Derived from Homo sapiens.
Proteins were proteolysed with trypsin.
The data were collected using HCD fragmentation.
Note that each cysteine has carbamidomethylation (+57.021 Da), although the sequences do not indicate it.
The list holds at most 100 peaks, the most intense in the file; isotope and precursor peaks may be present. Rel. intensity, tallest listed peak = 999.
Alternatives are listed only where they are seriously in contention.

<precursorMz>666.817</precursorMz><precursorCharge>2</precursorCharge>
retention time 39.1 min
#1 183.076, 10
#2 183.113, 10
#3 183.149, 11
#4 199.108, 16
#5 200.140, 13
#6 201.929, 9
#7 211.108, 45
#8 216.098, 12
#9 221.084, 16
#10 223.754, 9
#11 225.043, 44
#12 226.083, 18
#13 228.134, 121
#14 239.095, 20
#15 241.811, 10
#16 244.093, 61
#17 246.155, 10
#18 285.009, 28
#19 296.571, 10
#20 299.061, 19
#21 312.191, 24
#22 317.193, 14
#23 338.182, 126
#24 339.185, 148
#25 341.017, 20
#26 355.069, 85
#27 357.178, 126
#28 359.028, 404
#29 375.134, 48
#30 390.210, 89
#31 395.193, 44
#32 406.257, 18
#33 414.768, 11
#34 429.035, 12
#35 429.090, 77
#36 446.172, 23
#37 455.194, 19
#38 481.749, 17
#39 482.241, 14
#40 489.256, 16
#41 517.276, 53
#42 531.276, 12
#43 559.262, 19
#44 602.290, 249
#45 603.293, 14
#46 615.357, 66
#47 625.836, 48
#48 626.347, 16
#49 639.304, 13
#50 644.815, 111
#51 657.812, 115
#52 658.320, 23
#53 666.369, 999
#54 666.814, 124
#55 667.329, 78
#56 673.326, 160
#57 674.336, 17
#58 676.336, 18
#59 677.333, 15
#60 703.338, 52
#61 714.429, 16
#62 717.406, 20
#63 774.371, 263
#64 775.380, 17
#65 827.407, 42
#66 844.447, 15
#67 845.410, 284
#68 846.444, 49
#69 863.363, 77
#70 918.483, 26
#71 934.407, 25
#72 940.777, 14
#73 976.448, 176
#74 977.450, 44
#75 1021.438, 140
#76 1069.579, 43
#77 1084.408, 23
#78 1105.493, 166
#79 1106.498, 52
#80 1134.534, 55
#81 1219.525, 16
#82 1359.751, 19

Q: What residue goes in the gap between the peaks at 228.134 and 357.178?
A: They sit 129.044 apart, and that matches glutamine (Q) with deamidation (residue mass 129.043).

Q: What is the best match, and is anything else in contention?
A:
#1 INQ[+0.9840]MATAPDSQR (very high, 99%)

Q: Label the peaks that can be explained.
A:
a2	200.140
b2-NH3	211.108
internal-SQ	216.098
b2	228.134
internal-NQ[+0.9840]	244.093
b3	357.178
internal-NQ[+0.9840]M	375.134
y3	390.210
internal-NQ[+0.9840]MA	446.172
b5	559.262
y5	602.290
y5 M+1	603.293
prec-H2O 2+	657.812
prec 2+	666.814
y6	673.326
y7	774.371
y7 M+1	775.380
y8-H2O	827.407
y8	845.410
y9	976.448
y9 M+1	977.450
y10	1105.493
y10 M+1	1106.498
y11	1219.525